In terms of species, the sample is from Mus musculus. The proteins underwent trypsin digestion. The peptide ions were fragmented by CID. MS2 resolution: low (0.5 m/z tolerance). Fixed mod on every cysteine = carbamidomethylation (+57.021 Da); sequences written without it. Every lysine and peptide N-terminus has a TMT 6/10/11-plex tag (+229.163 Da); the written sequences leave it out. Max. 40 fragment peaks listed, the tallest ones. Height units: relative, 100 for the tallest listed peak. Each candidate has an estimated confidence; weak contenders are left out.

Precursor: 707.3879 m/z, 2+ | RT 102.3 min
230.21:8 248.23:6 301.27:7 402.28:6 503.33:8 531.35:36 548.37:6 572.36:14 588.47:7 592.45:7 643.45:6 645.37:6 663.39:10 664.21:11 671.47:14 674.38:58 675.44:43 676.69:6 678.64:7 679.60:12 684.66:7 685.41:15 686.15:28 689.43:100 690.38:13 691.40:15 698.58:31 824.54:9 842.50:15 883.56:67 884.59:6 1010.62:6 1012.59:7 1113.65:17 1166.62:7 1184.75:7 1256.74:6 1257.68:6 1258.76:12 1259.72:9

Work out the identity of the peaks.
689.43 y6
883.56 y8 +PP
1012.59 y9 +E
1113.65 y10 +T
301.27 b1 +A
402.28 b2 +T
531.35 b3 +E
824.54 b6 +PPV
1010.62 b7 +W
572.36 y5-H2O
671.47 y6-H2O
548.37 y10-H2O^2+
503.33 a3
698.58 precursor-H2O^2+
690.38 y6 isotope
884.59 y8 isotope

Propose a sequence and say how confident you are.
{"ATEPPVWTGAR": 0.99}